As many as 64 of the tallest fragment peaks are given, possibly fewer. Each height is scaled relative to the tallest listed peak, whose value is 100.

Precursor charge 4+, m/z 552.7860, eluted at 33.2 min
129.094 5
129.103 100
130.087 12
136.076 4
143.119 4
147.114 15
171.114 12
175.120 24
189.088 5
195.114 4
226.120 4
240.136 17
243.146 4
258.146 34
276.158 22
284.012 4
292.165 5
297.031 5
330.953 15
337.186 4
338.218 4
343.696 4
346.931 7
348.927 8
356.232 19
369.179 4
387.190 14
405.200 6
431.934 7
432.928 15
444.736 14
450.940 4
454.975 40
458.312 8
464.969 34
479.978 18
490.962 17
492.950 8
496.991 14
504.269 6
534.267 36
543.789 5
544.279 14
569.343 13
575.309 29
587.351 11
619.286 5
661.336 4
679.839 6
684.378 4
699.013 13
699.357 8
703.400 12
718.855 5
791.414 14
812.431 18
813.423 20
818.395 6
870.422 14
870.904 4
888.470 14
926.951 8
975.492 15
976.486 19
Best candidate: LGGKLSSEDKETMEKAVEEK
Confidence in the match: 99%
Alternatives: none close
PTMs: none
Chemical formula: C92H158N24O36S
Calculated mass: 2207.0991 Da
Precursor mass error: +7.1 ppm
Intensity explained: 41%
Bond coverage: 11 of 19
Source protein: Endoplasmic reticulum chaperone BiP (HSPA5, P11021)
Protein positions: 582-601
Precursor neutral mass: 2207.115 Da
Residues the ladder does not order: G3-K4, L5-E8, K10-E14
Identified fragments:
129.094 5 ?
129.103 100 y(1)-H2O
130.087 12 y(1)-NH3
136.076 4 ?
143.119 4 a(2)
147.114 15 y(1)
171.114 12 b(2)
175.120 24 ?
189.088 5 ?
195.114 4 ?
226.120 4 ?
240.136 17 ?
243.146 4 internal GGK
258.146 34 y(2)-H2O
276.158 22 y(2)
284.012 4 ?
292.165 5 ?
297.031 5 ?
330.953 15 ?
337.186 4 ?
338.218 4 b(4)-H2O
343.696 4 y(6)-NH3²⁺
346.931 7 ?
348.927 8 ?
356.232 19 b(4)
369.179 4 ?
387.190 14 y(3)-H2O
405.200 6 y(3)
431.934 7 ?
432.928 15 ?
444.736 14 ?
450.940 4 ?
454.975 40 ?
458.312 8 ?
464.969 34 ?
479.978 18 ?
490.962 17 ?
492.950 8 ?
496.991 14 ?
504.269 6 y(4)
534.267 36 ?
543.789 5 ?
544.279 14 ?
569.343 13 ?
575.309 29 y(5)
587.351 11 ?
619.286 5 ?
661.336 4 y(11)²⁺
679.839 6 b(13)-H2O²⁺
684.378 4 ?
699.013 13 y(19)³⁺
699.357 8 ?
703.400 12 y(6)
718.855 5 y(12)²⁺
791.414 14 ?
812.431 18 ?
813.423 20 ?
818.395 6 ?
870.422 14 b(9)-NH3
870.904 4 ?
888.470 14 ?
926.951 8 y(16)²⁺
975.492 15 ?
976.486 19 ?

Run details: The sample is from Homo sapiens. Digested with trypsin. Fragmentation type: HCD.